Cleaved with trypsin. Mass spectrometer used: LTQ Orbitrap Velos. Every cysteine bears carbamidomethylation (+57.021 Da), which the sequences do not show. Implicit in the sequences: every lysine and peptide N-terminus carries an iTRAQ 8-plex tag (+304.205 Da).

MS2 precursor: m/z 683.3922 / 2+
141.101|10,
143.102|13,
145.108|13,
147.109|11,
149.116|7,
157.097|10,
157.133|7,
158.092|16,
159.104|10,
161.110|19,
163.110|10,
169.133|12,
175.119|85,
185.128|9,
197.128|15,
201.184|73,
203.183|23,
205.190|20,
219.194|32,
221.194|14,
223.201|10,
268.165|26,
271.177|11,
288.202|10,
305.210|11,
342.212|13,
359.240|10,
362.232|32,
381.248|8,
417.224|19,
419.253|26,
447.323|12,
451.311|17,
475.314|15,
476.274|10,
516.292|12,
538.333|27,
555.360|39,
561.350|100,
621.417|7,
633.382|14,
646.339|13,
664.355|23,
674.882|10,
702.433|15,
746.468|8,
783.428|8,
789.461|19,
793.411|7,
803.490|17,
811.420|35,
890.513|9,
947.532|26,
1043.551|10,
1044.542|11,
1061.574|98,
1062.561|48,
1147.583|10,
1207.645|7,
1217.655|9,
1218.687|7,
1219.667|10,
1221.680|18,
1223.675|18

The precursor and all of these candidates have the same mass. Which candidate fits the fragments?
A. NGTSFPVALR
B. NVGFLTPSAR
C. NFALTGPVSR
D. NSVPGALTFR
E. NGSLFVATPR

NGTSFPVALR, option A. Matching the b and y ions to the spectrum gives 12 for A, 3 for B, 3 for C, 3 for D and 6 for E.

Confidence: 0.99
Peak annotations:
  158.092 y1-NH3
  175.119 y1
  268.165 internal-PVA
  271.177 y2-NH3
  288.202 y2
  305.210 whole tag
  342.212 y3-NH3
  359.240 y3
  381.248 internal-PVAL
  419.253 b1
  476.274 b2
  538.333 y5-NH3
  555.360 y5
  646.339 b4-H2O
  664.355 b4
  674.882 precursor-NH3++
  702.433 y6
  783.428 a5
  789.461 y7
  793.411 b5-H2O
  811.420 b5
  890.513 y8
  947.532 y9